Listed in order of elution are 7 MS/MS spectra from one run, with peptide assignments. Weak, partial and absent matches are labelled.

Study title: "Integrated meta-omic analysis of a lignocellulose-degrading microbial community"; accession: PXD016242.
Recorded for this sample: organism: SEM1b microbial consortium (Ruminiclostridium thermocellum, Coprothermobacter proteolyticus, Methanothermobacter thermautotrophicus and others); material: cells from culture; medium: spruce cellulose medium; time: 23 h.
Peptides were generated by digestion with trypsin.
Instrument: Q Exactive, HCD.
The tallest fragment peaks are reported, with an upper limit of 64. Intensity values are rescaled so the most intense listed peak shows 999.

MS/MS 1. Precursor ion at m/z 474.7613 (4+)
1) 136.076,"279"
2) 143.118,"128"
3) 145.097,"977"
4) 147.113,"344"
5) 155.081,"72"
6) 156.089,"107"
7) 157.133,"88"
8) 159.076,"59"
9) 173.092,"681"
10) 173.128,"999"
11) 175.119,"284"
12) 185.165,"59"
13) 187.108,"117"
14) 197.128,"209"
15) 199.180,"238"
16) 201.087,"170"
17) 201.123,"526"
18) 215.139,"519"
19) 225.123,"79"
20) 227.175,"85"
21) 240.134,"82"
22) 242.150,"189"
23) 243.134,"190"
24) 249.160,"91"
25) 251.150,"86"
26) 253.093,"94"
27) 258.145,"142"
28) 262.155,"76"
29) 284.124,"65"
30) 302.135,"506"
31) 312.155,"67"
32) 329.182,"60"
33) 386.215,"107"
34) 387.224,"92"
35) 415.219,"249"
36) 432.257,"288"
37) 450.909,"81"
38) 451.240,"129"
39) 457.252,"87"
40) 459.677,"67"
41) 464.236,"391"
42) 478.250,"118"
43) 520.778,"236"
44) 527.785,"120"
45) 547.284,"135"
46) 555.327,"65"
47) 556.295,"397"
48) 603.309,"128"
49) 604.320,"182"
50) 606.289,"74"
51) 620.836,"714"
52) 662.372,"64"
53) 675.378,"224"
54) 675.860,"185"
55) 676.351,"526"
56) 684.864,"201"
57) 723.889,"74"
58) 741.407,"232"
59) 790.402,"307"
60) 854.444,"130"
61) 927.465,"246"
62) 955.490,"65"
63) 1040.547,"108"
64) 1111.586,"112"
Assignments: -
Plausible peptides: unidentified

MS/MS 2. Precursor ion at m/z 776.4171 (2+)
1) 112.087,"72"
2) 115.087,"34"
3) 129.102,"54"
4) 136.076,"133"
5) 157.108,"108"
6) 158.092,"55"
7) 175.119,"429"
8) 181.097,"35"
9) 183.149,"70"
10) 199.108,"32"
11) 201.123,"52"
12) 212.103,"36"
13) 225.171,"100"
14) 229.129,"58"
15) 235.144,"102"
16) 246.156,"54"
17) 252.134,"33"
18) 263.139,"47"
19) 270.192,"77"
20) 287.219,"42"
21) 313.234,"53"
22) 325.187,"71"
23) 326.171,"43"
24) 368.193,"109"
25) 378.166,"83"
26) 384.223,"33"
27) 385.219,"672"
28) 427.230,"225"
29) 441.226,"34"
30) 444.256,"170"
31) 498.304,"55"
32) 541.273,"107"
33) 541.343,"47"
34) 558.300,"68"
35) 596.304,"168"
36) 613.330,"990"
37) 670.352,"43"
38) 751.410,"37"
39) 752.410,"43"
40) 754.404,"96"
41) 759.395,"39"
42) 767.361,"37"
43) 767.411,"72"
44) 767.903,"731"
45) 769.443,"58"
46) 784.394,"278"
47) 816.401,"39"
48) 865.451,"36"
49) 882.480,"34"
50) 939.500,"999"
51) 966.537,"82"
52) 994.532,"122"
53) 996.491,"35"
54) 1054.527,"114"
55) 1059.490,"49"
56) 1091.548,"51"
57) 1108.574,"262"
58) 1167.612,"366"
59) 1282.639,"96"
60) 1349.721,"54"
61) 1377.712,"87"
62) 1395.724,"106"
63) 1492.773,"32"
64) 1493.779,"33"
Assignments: -
Plausible peptides: unidentified

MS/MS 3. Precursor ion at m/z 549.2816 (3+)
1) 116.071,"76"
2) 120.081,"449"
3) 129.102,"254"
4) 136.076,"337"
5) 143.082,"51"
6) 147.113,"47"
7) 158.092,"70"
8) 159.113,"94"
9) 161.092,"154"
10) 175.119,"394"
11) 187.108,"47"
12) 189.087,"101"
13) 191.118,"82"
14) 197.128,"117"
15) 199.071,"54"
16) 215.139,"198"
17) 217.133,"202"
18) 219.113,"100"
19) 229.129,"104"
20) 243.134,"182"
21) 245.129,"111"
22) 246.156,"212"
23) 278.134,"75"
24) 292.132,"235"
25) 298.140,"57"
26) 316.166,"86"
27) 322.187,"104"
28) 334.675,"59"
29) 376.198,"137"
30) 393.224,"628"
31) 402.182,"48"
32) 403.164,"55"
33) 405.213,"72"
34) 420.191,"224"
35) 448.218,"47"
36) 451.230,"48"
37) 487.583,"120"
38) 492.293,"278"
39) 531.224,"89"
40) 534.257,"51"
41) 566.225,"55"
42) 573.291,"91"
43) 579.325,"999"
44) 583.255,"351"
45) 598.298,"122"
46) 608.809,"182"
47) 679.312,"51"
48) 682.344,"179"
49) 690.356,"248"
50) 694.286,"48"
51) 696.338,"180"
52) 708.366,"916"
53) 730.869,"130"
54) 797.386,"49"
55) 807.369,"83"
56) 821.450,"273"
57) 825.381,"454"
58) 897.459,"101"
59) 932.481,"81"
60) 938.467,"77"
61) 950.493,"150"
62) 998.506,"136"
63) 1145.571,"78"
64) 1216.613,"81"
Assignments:
175.119	y1+
246.156	y2+
393.224	y3+
492.293	y4+
579.325	y5+
708.366	y6+
821.450	y7+
950.493	y8+
292.132	b2+
420.191	b3+
583.255	b4+
696.338	b5+
825.381	b6+
938.467	b7+
534.257	b8++
158.092	y1-NH3+
229.129	y2-NH3+
376.198	y3-NH3+
690.356	y6-H2O+
932.481	y8-H2O+
402.182	b3-H2O+
403.164	b3-NH3+
566.225	b4-NH3+
679.312	b5-NH3+
807.369	b6-H2O+
797.386	a6+
159.113	internal-SV-CO
187.108	internal-SV
191.118	internal-FA-CO
215.139	internal-LE-CO
219.113	internal-FA
243.134	internal-LE
405.213	internal-QYL
120.081	imm F
136.076	imm Y
Plausible peptides: {"M(diox)KQYLEIESVFAR": "90%"}
Mods: dioxidation on M1; Chemical formula: C73H116N18O23S; Backbone bonds with an ion: 11 of 12

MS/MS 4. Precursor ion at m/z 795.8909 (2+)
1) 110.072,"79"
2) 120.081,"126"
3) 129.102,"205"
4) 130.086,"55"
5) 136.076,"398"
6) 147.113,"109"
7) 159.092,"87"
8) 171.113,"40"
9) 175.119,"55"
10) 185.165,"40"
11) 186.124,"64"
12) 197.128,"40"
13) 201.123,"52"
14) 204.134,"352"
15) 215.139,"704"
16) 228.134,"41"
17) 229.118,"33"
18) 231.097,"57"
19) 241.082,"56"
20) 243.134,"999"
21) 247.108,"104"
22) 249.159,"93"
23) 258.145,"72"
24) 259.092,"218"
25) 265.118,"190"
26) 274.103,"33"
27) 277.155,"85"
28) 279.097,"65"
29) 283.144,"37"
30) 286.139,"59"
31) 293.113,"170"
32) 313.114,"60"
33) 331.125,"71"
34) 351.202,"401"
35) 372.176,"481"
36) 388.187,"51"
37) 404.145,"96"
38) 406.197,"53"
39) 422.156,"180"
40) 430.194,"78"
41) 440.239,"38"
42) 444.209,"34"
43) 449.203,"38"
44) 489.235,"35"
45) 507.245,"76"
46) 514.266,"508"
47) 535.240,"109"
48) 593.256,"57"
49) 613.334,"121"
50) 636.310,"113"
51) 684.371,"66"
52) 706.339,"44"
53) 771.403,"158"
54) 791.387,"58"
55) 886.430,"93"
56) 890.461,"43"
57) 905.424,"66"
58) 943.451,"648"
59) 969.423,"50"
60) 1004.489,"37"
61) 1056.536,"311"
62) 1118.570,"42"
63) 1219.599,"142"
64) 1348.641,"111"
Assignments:
147.113	y1+
204.134	y2+
351.202	y3+
514.266	y4+
613.334	y5+
684.371	y6+
771.403	y7+
886.430	y8+
943.451	y9+
1056.536	y10+
1219.599	y11+
1348.641	y12+
243.134	b2+
372.176	b3+
535.240	b4+
129.102	y1-H2O+
130.086	y1-NH3+
186.124	y2-H2O+
215.139	a2+
507.245	a4+
171.113	internal-LG
231.097	internal-Q(deam)E-CO
241.082	internal-Q(deam)E-H2O
249.159	internal-YL-CO
258.145	internal-SAV
259.092	internal-Q(deam)E
265.118	internal-EY-CO
274.103	internal-DSA
277.155	internal-YL
286.139	internal-LGD
293.113	internal-EY
331.125	internal-GDSA
388.187	internal-EYL-H2O
404.145	internal-Q(deam)EY-H2O
406.197	internal-EYL
422.156	internal-Q(deam)EY
449.203	internal-YLGD
120.081	imm F
136.076	imm Y
Plausible peptides: {"IQ(deam)EYLGDSAVYFGK": "99%"}
Mods: deamidation on Q2; Chemical formula: C74H107N15O24; Backbone bonds with an ion: 12 of 13

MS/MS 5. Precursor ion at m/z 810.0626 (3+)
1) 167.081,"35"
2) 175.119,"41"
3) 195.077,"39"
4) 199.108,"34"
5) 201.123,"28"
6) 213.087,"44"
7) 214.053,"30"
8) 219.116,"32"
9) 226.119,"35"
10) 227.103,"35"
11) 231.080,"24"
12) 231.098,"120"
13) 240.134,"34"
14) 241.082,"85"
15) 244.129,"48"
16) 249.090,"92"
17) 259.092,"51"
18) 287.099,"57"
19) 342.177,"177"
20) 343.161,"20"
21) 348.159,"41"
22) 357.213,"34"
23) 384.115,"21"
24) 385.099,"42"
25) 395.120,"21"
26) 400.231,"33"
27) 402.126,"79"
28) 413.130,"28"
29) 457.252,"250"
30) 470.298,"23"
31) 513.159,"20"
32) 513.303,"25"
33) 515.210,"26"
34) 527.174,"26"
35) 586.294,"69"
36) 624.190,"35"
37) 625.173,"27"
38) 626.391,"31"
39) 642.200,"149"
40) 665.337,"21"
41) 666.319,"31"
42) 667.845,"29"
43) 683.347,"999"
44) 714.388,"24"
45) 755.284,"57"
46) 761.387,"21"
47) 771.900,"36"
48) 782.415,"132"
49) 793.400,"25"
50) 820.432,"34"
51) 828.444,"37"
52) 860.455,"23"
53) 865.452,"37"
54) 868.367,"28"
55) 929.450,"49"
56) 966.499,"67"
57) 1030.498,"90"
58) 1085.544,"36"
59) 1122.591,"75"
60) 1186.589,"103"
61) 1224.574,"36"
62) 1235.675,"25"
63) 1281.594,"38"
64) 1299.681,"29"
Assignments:
175.119	y1+
400.231	y4+
457.252	y5+
586.294	y6+
683.347	y7+
342.177	y7++
782.415	y8+
929.450	y9+
1030.498	y10+
1186.589	y12+
1299.681	y13+
714.388	y14++
771.900	y15++
828.444	y16++
1085.544	y21++
259.092	b2+
665.337	y7-H2O+
666.319	y7-NH3+
865.452	y9-CH4SO+
966.499	y10-CH4SO+
1122.591	y12-CH4SO+
1235.675	y13-CH4SO+
241.082	b2-H2O+
413.130	b4-H2O+
527.174	b5-H2O+
642.200	b6-H2O+
755.284	b7-H2O+
868.367	b8-H2O+
1224.574	b11-H2O+
1281.594	b12-H2O+
231.098	a2+
199.108	internal-PE-CO
201.123	internal-VT
226.119	internal-GPA
227.103	internal-PE
231.080	internal-TM(ox)-H2O
244.129	internal-DK
249.090	internal-TM(ox)
287.099	internal-N(deam)GN
343.161	internal-NDL
348.159	internal-VTM(ox)
357.213	internal-IDK
402.126	internal-N(deam)GND
470.298	internal-LIDK
Plausible peptides: {"EEN(deam)GNDLIDKIGVTM(ox)VPEGPAGR": "90%", "EENGN(deam)DLIDKIGVTM(ox)VPEGPAGR": "5%"}
Mods: deamidation on N3 and oxidation on M15; Chemical formula: C101H166N28O39S; Backbone bonds with an ion: 14 of 22

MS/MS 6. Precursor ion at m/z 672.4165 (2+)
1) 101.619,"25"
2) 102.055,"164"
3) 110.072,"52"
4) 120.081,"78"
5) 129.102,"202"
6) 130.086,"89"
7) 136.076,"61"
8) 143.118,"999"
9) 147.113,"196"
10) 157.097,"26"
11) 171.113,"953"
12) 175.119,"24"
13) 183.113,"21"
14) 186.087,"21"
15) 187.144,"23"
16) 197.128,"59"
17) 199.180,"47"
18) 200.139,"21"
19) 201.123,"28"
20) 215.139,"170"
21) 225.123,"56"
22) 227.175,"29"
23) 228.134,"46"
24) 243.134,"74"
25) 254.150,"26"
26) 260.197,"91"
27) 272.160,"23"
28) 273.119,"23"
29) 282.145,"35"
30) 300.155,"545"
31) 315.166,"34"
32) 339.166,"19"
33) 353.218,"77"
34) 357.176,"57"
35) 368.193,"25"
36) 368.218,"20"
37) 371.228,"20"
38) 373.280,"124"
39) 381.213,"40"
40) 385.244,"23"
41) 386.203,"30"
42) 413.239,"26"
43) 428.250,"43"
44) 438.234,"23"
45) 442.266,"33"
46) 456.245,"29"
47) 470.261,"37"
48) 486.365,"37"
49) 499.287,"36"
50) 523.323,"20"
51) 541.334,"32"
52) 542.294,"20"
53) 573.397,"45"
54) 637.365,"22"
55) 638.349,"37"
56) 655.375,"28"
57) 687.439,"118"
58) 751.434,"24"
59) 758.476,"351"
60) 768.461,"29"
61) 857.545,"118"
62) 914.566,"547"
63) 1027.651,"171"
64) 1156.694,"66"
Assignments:
147.113	y1+
260.197	y2+
373.280	y3+
486.365	y4+
573.397	y5+
687.439	y6+
758.476	y7+
857.545	y8+
914.566	y9+
171.113	b2+
300.155	b3+
428.250	b4+
655.375	b7+
129.102	y1-H2O+
130.086	y1-NH3+
371.228	y7-NH3++
282.145	b3-H2O+
637.365	b7-H2O+
638.349	b7-NH3+
143.118	a2+
272.160	a3+
157.097	internal-GV
183.113	internal-SI-H2O
186.087	internal-AN
199.180	internal-IL-CO
201.123	internal-SI
215.139	internal-IE-CO
225.123	internal-IE-H2O
227.175	internal-IL
228.134	internal-GVA
243.134	internal-IE
273.119	internal-ANS
315.166	internal-EKG
386.203	internal-ANSI
102.055	imm E
Plausible peptides: {"GIEKGVANSILIK picked at isotope +2": "99%"}
Mods: none; Chemical formula: C60H108N16O18; Backbone bonds with an ion: 11 of 12

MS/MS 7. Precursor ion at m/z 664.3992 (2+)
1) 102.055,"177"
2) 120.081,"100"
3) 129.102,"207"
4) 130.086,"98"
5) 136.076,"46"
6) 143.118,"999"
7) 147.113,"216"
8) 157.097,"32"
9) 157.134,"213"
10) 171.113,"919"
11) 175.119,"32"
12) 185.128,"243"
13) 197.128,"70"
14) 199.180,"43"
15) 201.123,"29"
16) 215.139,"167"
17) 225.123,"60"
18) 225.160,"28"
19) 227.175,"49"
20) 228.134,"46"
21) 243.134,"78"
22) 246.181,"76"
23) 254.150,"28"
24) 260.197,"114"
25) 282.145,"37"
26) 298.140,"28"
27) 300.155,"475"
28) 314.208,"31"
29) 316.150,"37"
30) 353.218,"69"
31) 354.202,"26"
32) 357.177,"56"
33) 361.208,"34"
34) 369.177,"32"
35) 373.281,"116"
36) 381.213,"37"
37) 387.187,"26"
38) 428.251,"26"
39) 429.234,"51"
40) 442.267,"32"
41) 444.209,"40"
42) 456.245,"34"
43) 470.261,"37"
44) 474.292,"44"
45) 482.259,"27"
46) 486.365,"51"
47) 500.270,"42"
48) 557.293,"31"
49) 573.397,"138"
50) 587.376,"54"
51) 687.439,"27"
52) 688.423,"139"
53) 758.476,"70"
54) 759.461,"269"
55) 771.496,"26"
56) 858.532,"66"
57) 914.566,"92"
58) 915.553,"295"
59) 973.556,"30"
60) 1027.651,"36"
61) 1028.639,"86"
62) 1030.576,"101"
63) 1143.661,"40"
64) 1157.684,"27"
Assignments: -
Plausible peptides: none found